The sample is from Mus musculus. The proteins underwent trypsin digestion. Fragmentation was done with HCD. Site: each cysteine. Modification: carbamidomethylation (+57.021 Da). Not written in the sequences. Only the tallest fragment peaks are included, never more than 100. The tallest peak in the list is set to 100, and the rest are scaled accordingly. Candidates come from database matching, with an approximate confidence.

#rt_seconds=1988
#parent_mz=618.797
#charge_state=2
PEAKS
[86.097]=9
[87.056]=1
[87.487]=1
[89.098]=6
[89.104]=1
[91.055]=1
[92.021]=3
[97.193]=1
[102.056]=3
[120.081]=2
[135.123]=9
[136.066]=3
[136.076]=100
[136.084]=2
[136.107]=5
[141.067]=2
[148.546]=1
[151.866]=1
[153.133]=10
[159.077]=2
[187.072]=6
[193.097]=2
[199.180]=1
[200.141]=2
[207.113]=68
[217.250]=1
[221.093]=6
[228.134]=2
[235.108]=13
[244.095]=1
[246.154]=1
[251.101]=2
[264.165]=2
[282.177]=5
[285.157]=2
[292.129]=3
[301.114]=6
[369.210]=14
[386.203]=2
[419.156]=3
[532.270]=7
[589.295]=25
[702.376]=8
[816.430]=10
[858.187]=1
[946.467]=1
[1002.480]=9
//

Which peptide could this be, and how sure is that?
1) AYGENIGYSEK(+6) [0.99]

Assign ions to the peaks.
mz,ion
153.133,y1
282.177,y2
369.210,y3
532.270,y4
589.295,y5
702.376,y6
816.430,y7
1002.480,y9
235.108,b2
292.129,b3
135.123,y1-H2O
136.107,y1-NH3
264.165,y2-H2O
207.113,a2
159.077,internal GE-CO
187.072,internal GE
193.097,internal YG-CO
200.141,internal NI-CO
221.093,internal YG
228.134,internal NI
244.095,internal EN
251.101,internal YS
285.157,internal NIG
301.114,internal GEN
86.097,Imm-L/I
87.056,Imm-N
102.056,Imm-E
136.076,Imm-Y